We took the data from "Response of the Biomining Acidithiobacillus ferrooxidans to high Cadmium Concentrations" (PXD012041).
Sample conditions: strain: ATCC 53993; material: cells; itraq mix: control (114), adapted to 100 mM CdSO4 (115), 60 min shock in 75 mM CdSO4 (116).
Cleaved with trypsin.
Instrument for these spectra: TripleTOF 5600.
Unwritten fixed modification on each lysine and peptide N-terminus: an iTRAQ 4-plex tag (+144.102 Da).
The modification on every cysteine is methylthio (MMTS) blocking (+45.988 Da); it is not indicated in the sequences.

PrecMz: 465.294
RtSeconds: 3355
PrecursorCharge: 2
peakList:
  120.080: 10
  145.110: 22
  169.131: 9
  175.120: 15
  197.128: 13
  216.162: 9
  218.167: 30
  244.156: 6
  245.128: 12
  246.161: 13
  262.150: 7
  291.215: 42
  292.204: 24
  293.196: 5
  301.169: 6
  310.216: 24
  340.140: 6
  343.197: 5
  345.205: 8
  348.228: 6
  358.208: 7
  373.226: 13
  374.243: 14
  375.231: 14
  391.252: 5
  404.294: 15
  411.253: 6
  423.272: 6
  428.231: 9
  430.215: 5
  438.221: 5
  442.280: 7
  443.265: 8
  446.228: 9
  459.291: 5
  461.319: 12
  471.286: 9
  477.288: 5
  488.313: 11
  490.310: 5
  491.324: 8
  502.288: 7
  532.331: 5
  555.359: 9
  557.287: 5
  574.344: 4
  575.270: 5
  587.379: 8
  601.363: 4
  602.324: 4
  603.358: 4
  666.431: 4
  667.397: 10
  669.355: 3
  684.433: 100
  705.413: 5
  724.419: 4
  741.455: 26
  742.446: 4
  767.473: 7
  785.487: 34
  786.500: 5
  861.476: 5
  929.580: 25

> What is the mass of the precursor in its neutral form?
928.573 Da. Working: subtract the proton mass 1.00728 from the m/z, then multiply by 2.

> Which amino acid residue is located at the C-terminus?
Arginine [R].

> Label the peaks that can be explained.
  175.120 y1
  262.150 y2
  375.231 y3
  488.313 y4
  587.379 y5
  684.433 y6
  246.161 b1
  442.280 b3
  555.359 b4
  245.128 y2-NH3
  358.208 y3-NH3
  471.286 y4-NH3
  666.431 y6-H2O
  667.397 y6-NH3
  929.580 prec
  145.110 tag ion

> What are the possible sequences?
* TPVLLSR [0.99]

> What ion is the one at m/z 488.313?
The peak at m/z 488.313 comes from y4, that is, the last 4 residues (LLSR), charge 1+.